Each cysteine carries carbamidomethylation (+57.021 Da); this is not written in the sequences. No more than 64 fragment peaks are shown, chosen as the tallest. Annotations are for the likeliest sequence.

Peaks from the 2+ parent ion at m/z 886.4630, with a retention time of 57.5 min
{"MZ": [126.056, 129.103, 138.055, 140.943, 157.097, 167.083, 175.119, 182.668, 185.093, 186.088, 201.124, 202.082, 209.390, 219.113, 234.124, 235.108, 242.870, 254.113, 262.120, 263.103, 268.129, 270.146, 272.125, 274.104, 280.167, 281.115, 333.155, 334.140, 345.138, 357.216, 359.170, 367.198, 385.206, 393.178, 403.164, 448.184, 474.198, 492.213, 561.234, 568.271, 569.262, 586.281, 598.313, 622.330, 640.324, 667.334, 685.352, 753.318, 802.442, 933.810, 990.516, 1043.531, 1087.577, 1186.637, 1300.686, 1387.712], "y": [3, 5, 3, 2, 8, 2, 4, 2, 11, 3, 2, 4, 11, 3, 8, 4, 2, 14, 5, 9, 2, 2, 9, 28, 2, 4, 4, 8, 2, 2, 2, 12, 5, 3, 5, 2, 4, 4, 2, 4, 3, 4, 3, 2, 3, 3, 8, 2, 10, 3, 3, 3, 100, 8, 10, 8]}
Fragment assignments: y1 at 175.119, y8 at 802.442, y10 at 990.516, y11 at 1087.577, y12 at 1186.637, y13 at 1300.686, y14 at 1387.712, b2 at 185.093, b3 at 272.125, b4 at 385.206, b6 at 586.281, b7 at 685.352, b2-H2O at 167.083, b3-H2O at 254.113, b4-H2O at 367.198, b6-H2O at 568.271, b6-NH3 at 569.262, b7-H2O at 667.334, a2 at 157.097, a4 at 357.216, internal SL at 201.124, internal SN at 202.082, internal TPA at 270.146
Match: SPSLSNVPSTPASTISAR (prob. 0.99)
PTMs: none; Chemical formula: C74H126N22O28; Calculated monoisotopic mass: 1770.9112 Da; Bond coverage: 9 of 17; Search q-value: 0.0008; Protein: FHA domain-containing protein (CEP170B, A0ABI7XLB6); Taxon: Felis catus; Residues whose order the peaks leave open: S1-P2, S9-T10, P11-A17

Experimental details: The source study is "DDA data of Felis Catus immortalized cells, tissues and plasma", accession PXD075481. The sample under study is from Felis catus. Sample conditions: material: brain tissue; health: healthy. Peptides were generated by digestion with trypsin. Which instrument and fragmentation? Q Exactive HF and HCD.